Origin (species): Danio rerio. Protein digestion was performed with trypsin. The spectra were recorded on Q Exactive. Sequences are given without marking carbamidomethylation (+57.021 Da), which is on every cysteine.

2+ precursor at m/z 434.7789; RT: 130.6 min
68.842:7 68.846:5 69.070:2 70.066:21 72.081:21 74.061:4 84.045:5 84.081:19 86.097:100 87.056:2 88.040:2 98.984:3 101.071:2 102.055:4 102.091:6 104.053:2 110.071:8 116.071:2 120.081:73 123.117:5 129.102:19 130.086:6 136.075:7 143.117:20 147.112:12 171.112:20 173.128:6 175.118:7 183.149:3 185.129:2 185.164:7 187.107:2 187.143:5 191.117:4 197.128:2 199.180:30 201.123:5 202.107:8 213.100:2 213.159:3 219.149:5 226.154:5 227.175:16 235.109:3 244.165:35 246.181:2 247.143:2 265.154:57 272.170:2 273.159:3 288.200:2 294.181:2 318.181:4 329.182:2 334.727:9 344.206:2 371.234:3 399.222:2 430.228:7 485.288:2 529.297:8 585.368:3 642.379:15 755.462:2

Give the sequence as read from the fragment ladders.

The precursor sits at m/z 434.7789 with charge 2+, so the neutral mass is 867.543 Da.

Reading the y ions from the C-terminus, with water plus a proton (19.018) as the start:
y1 147.112: +128.094 = K
y2 244.165: +97.053 = P
y 430.228: +186.063 = maybe W, or A + D, or E + G; order not shown
y 529.297: +99.069 = V
y 642.379: +113.082 = L/I
y 755.462: +113.083 = L/I
From the last y ion to the intact peptide (MH+): 113.09 = L/I

Result: LLLV<186.063>PK, incomplete where a mass is shown. L = Leu or Ile.

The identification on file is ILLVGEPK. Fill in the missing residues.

186.063 = GE (calculated 186.064)
Peptide mass: 867.543 Da (calculated).

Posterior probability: 99%
Marked peaks: [(70.07, "imm P"), (72.08, "imm V"), (84.05, "imm E-H2O"), (84.08, "imm K-NH3"), (86.10, "imm L/I"), (102.06, "imm E"), (129.10, "y1-H2O"), (130.09, "y1-NH3"), (147.11, "y1"), (185.16, "internal-LV-CO"), (199.18, "a2"), (213.16, "internal-LV"), (226.15, "y2-H2O"), (227.18, "b2"), (244.17, "y2"), (265.15, "y5(2+)"), (399.22, "internal-LVGE"), (430.23, "y4"), (529.30, "y5"), (642.38, "y6"), (755.46, "y7")]